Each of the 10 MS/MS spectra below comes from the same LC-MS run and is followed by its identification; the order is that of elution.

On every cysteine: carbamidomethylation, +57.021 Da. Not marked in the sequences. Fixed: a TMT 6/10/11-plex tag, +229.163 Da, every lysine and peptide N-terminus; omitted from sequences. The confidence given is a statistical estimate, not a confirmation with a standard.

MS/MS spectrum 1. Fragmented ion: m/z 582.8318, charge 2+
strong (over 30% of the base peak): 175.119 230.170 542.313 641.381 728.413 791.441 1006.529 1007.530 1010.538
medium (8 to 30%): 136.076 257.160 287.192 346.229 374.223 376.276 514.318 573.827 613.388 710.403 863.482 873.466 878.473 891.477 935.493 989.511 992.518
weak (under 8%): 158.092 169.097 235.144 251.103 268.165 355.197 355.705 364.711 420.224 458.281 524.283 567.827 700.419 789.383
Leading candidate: GSPAVSYVR
ID confidence: 99%
Calculated mass: 1163.6502 Da | Precursor mass error: -1.0 ppm | Explained intensity: 65% | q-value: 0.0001 | Protein's organism: Mus musculus | Neutral mass: 1163.649 Da
Interpreted peaks:
* 136.076 = immonium Y
* 158.092 = y1-NH3
* 169.097 = int. PA
* 175.119 = y1
* 230.170 = cleaved tag
* 251.103 = int. SY
* 257.160 = y2-NH3
* 268.165 = int. PAV
* 287.192 = b1
* 346.229 = a2
* 355.197 = int. SPAV
* 374.223 = b2
* 420.224 = y3-NH3
* 514.318 = a4
* 524.283 = y4
* 542.313 = b4
* 573.827 = precursor-H2O++
* 613.388 = a5
* 641.381 = b5
* 700.419 = a6
* 710.403 = b6-H2O
* 728.413 = b6
* 791.441 = y7
* 863.482 = a7
* 873.466 = b7-H2O
* 878.473 = y8
* 891.477 = b7

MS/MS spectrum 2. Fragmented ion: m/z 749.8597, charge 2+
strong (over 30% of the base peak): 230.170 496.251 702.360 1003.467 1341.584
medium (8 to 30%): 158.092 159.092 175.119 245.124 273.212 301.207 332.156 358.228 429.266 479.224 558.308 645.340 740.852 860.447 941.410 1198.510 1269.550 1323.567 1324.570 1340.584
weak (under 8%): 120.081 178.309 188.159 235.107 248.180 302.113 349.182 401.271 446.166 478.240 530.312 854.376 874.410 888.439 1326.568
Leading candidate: AGAESGWDFSSR
ID confidence: 99%
Calculated mass: 1497.7051 Da | Precursor mass error: -0.2 ppm | Explained intensity: 82% | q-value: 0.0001 | Protein's organism: Mus musculus | Neutral mass: 1497.705 Da
Interpreted peaks:
* 120.081 = immonium F
* 158.092 = y1-NH3
* 159.092 = immonium W
* 175.119 = y1
* 230.170 = cleaved tag
* 235.107 = int. FS
* 245.124 = y2-NH3
* 273.212 = a1
* 301.207 = b1
* 302.113 = int. WD
* 332.156 = y3-NH3
* 349.182 = y3
* 358.228 = b2
* 401.271 = a3
* 429.266 = b3
* 446.166 = int. SGWD
* 478.240 = y4-H2O
* 479.224 = y4-NH3
* 496.251 = y4
* 530.312 = a4
* 558.308 = b4
* 645.340 = b5
* 702.360 = b6
* 740.852 = precursor-H2O++
* 854.376 = y7
* 860.447 = a7
* 888.439 = b7
* 941.410 = y8
* 1003.467 = b8
* 1198.510 = y11

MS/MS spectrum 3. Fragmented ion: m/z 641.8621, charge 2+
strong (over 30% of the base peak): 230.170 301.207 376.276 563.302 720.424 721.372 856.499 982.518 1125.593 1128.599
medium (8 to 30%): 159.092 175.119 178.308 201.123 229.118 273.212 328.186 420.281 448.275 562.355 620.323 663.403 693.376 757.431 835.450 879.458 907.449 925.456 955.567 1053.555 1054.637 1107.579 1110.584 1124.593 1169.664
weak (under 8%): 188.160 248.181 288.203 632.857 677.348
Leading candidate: AFDGTWK
ID confidence: 99%
Calculated mass: 1281.7123 Da | Precursor mass error: -2.1 ppm | Explained intensity: 62% | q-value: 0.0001 | Protein's organism: Mus musculus | Neutral mass: 1281.710 Da
Interpreted peaks:
* 159.092 = immonium W
* 230.170 = cleaved tag
* 273.212 = a1
* 301.207 = b1
* 376.276 = y1
* 420.281 = a2
* 448.275 = b2
* 562.355 = y2
* 563.302 = b3
* 620.323 = b4
* 632.857 = precursor-H2O++
* 663.403 = y3
* 693.376 = a5
* 720.424 = y4
* 721.372 = b5
* 835.450 = y5
* 879.458 = a6
* 907.449 = b6
* 982.518 = y6

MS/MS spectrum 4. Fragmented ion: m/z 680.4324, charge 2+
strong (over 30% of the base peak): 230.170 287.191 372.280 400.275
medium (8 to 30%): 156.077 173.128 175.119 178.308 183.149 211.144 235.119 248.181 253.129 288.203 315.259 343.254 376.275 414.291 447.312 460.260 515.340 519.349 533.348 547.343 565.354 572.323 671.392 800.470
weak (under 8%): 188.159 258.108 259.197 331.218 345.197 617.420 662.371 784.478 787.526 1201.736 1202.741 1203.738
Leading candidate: TELGLGIAK
ID confidence: 90%
Calculated mass: 1358.8539 Da | Precursor mass error: -2.7 ppm | Explained intensity: 26% | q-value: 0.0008 | Protein's organism: Mus musculus | Neutral mass: 1358.850 Da
Interpreted peaks:
* 230.170 = cleaved tag
* 331.218 = b1
* 376.275 = y1
* 447.312 = y2
* 460.260 = b2
* 617.420 = y4
* 787.526 = y6
* 800.470 = b6

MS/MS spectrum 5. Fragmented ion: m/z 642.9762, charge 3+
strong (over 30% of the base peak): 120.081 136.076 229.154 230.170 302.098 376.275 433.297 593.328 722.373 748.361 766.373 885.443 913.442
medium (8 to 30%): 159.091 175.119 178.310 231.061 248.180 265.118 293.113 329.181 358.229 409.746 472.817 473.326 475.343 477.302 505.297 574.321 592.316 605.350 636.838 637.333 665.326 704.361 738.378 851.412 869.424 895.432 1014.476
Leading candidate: AGFCTFYEECGK
ID confidence: 99%
Calculated mass: 1925.9058 Da | Precursor mass error: +0.5 ppm | Explained intensity: 72% | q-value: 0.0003 | Protein's organism: Mus musculus | Neutral mass: 1925.907 Da
Interpreted peaks:
* 120.081 = immonium F
* 136.076 = immonium Y
* 230.170 = cleaved tag
* 265.118 = int. YE-CO
* 293.113 = int. YE
* 358.229 = b2
* 376.275 = y1
* 433.297 = y2
* 477.302 = a3
* 505.297 = b3
* 593.328 = y3
* 637.333 = a4
* 665.326 = b4
* 704.361 = y4-H2O
* 722.373 = y4
* 738.378 = a5
* 748.361 = b5-H2O
* 766.373 = b5
* 851.412 = y5
* 885.443 = a6
* 895.432 = b6-H2O
* 913.442 = b6
* 1014.476 = y6

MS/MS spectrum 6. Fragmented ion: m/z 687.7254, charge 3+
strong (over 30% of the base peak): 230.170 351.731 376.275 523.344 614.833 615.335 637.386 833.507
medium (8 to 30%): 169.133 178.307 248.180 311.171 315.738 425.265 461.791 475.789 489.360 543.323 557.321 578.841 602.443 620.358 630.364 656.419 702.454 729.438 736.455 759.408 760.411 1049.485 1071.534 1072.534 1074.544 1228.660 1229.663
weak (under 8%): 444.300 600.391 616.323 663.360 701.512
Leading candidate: KDFTYDPVNFK
ID confidence: 99%
Calculated mass: 2060.1551 Da | Precursor mass error: -0.4 ppm | Explained intensity: 74% | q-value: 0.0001 | Protein's organism: Mus musculus | Neutral mass: 2060.154 Da
Interpreted peaks:
* 230.170 = cleaved tag
* 311.171 = int. PVN
* 351.731 = b2++
* 376.275 = y1
* 425.265 = b3++
* 475.789 = b4++
* 523.344 = y2
* 557.321 = b5++
* 614.833 = b6++
* 615.335 = b6++ M+1
* 620.358 = y3-NH3
* 637.386 = y3
* 663.360 = b7++
* 702.454 = b2
* 736.455 = y4
* 833.507 = y5
* 1228.660 = b6
* 1229.663 = b6 M+1

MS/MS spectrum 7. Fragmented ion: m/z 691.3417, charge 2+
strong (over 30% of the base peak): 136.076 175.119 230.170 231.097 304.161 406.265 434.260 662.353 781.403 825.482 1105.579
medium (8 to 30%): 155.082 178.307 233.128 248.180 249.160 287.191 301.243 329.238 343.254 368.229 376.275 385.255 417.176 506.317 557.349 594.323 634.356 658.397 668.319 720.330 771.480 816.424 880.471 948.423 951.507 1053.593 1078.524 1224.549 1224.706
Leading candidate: GFPMPGFDER
ID confidence: 99%
Calculated mass: 1380.6699 Da | Precursor mass error: -0.8 ppm | Explained intensity: 47% | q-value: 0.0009 | Protein's organism: Mus musculus | Neutral mass: 1380.669 Da
Interpreted peaks:
* 175.119 = y1
* 230.170 = cleaved tag
* 287.191 = b1
* 304.161 = y2
* 406.265 = a2
* 417.176 = int. PGFD
* 434.260 = b2
* 634.356 = a4
* 662.353 = b4
* 720.330 = y6
* 816.424 = b6
* 948.423 = y8
* 1078.524 = b8

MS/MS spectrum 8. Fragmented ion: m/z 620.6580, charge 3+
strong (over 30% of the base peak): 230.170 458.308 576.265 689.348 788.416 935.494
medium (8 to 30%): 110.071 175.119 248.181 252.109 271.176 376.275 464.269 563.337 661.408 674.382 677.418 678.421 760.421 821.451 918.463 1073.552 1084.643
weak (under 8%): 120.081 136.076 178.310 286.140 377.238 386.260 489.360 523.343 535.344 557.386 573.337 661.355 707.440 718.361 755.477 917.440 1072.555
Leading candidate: ACDLVHNFTDAVIR
ID confidence: 99%
Calculated mass: 1858.9563 Da | Precursor mass error: -2.2 ppm | Explained intensity: 66% | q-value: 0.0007 | Neutral mass: 1858.952 Da
Interpreted peaks:
* 110.071 = immonium H
* 120.081 = immonium F
* 175.119 = y1
* 230.170 = cleaved tag
* 252.109 = int. HN
* 271.176 = y2-NH3
* 286.140 = int. DAV
* 458.308 = y4
* 573.337 = y5
* 576.265 = b3
* 661.355 = a4
* 674.382 = y6
* 689.348 = b4
* 760.421 = a5
* 788.416 = b5
* 821.451 = y7
* 918.463 = y8-NH3
* 935.494 = y8
* 1072.555 = y9

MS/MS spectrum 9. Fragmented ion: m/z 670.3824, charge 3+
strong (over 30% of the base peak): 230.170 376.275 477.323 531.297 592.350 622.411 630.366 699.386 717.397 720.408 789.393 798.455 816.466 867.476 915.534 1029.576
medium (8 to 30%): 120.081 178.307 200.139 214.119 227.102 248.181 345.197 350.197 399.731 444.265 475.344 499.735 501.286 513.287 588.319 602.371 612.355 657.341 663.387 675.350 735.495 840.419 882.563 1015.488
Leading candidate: DVSVSVVNIFGADTK
ID confidence: 99%
Calculated mass: 2008.1247 Da | Precursor mass error: +0.4 ppm | Explained intensity: 71% | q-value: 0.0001 | Protein's organism: Mus musculus | Neutral mass: 2008.125 Da
Interpreted peaks:
* 120.081 = immonium F
* 214.119 = int. VN
* 230.170 = cleaved tag
* 345.197 = b1
* 376.275 = y1
* 444.265 = b2
* 477.323 = y2
* 513.287 = b3-H2O
* 531.297 = b3
* 592.350 = y3
* 602.371 = a4
* 612.355 = b4-H2O
* 630.366 = b4
* 663.387 = y4
* 699.386 = b5-H2O
* 717.397 = b5
* 720.408 = y5
* 798.455 = b6-H2O
* 816.466 = b6
* 867.476 = y6
* 915.534 = b7
* 1029.576 = b8

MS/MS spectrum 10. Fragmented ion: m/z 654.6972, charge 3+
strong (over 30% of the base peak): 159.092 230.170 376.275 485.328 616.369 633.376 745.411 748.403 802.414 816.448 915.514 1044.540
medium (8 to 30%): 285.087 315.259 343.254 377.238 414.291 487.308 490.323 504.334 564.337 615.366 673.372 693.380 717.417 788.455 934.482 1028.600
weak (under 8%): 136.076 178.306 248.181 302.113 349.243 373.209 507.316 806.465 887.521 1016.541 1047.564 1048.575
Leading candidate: LAAMEAVLWDEQK
ID confidence: 99%
Calculated mass: 1961.0698 Da | Precursor mass error: -0.0 ppm | Explained intensity: 77% | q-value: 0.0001 | Protein's organism: Mus musculus | Neutral mass: 1961.070 Da
Interpreted peaks:
* 159.092 = immonium W
* 230.170 = cleaved tag
* 302.113 = int. WD
* 315.259 = a1
* 343.254 = b1
* 376.275 = y1
* 414.291 = b2
* 485.328 = b3
* 487.308 = y2-NH3
* 504.334 = y2
* 615.366 = y3-H2O
* 616.369 = b4
* 633.376 = y3
* 717.417 = a5
* 745.411 = b5
* 748.403 = y4
* 788.455 = a6
* 816.448 = b6
* 887.521 = a7
* 915.514 = b7
* 934.482 = y5
* 1028.600 = b8
* 1047.564 = y6
* 1048.575 = y6 M+1
Another precursor seems to contribute: TLNDELEIIEGMK [z=3] - y2 507.316, y3 564.337, b4 673.372, y4 693.380, b5 802.414, y5 806.465, b7 1044.540

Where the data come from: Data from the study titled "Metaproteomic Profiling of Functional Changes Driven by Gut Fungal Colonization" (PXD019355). The sample was taken from Mus musculus. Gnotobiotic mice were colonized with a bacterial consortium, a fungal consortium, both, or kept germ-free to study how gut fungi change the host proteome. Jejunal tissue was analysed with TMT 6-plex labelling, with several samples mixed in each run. Sample details: material: jejunal tissue. enzyme=trypsin. Fragment spectra were generated by HCD and measured on Orbitrap Fusion Lumos.